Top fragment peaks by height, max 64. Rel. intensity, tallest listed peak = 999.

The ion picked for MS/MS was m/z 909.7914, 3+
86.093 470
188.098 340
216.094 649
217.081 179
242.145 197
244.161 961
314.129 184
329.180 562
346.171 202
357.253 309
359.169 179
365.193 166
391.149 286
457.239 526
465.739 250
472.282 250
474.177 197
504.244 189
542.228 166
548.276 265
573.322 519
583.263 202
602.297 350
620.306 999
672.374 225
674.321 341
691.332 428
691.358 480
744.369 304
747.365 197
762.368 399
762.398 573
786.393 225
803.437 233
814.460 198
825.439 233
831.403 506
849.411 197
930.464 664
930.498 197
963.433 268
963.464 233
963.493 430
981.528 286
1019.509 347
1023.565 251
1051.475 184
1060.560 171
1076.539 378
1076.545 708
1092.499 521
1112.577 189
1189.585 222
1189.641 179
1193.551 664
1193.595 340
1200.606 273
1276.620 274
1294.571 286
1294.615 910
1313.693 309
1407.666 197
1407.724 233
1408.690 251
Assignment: [+57.0215]-SALQYAASVAGLMITTEC[+57.0215]MVTDLPK
Probability: 75%
Alternative assignments: another sequence or form, probability 25%
What each peak is: b2 = 216.094 | int TD = 217.081 | y2 = 244.161 | b3 = 329.180 | y3 = 357.253 | int C[+57.0215]MV = 391.149 | b4 = 457.239 | y4 = 472.282 | y5 = 573.322 | b5-H2O = 602.297 | b5 = 620.306 | b6-NH3 = 674.321 | b6 = 691.332 | b7-H2O = 744.369 | b7 = 762.368 | y7-NH3 = 786.393 | y7 = 803.437 | b8-H2O = 831.403 | b8 = 849.411 | b9-H2O = 930.464 | y8 = 963.464 | b10 = 1019.509 | b11 = 1076.539 | y9 = 1092.499 | b12 = 1189.641 | y10 = 1193.551 | y11 = 1294.615 | y12 = 1407.666

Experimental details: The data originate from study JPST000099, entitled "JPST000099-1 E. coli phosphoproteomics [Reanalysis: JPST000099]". Taxon: Escherichia coli. Bacterial proteins digested, phosphopeptides enriched with an optimised protocol, analysed by LC-MS/MS on a TripleTOF 5600. Recorded for this sample: extract: phosphopeptide enrichment. Protease for the digest: trypsin. Instrument used: TripleTOF 5600.